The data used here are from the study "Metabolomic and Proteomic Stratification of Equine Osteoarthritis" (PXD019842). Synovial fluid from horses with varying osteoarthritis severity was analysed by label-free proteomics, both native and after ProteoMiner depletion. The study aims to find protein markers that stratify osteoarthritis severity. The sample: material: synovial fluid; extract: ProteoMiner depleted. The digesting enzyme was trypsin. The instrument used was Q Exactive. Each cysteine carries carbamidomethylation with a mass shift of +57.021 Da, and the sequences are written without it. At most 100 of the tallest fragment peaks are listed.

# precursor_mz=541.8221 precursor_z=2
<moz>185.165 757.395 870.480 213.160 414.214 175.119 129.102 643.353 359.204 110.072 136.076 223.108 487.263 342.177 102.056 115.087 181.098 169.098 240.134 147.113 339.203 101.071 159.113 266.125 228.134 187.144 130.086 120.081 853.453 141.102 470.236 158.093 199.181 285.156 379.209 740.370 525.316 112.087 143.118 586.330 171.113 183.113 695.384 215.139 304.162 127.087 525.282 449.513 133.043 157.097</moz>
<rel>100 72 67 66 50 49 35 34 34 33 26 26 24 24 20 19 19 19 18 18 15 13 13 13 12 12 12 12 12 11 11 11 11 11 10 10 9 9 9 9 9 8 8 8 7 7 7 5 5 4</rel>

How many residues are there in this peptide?
The peptide has 10 residues.

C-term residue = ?
Arginine (R)

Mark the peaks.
{"y1 +R": 175.119, "y3 +PS": 359.204, "y4 +Q": 487.263, "y5 +V": 586.330, "y6 +G": 643.353, "y7 +N": 757.395, "y8 +L": 870.480, "b2 +VL": 213.160, "y1-NH3": 158.093, "y3-NH3": 342.177, "y4-NH3": 470.236, "y5-NH3^2": 285.156, "y7-NH3": 740.370, "y8-NH3": 853.453, "a2": 185.165, "GV-CO internal": 129.102, "GV internal": 157.097, "LN internal": 228.134, "immonium Q": 101.071, "immonium R-NH3": 112.087}

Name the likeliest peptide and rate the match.
VLLNGVQPSR [very high, 99%]

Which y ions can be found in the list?
y1, y3, y4, y5, y6, y7 and y8.

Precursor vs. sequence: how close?
Theory gives m/z 541.8195; the error is then +4.8 ppm.

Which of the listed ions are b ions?
b2.